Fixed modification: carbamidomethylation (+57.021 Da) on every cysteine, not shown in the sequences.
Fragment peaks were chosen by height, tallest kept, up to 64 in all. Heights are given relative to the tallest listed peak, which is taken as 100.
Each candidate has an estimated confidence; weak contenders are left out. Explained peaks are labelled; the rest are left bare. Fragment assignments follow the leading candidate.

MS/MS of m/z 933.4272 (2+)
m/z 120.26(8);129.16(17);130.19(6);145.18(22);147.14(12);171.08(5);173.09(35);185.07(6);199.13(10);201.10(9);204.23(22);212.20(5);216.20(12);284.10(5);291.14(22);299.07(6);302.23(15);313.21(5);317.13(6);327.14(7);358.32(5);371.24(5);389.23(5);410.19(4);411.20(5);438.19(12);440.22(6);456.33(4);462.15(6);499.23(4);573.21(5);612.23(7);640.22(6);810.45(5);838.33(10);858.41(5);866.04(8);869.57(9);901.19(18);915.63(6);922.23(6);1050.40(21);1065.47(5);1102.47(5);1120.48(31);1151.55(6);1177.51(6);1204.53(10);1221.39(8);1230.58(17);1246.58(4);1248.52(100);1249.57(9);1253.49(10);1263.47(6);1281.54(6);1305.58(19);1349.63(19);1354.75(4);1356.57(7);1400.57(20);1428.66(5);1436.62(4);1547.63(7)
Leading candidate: no reliable match

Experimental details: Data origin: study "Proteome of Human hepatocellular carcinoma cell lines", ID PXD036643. Species sampled: Homo sapiens. Sample conditions: run type: fraction series; strain: HCCLM3; material: cultured cells; health: hepatocellular carcinoma; medium: DMEM with 10% fetal bovine serum; extract: whole-cell lysate tryptic peptides, high-pH reversed-phase fractionated; fraction: 4. Enzyme used for proteolysis: trypsin. Spectra were recorded on Q Exactive HF using HCD fragmentation. Low-resolution MS/MS; allow 0.5 m/z on fragment masses.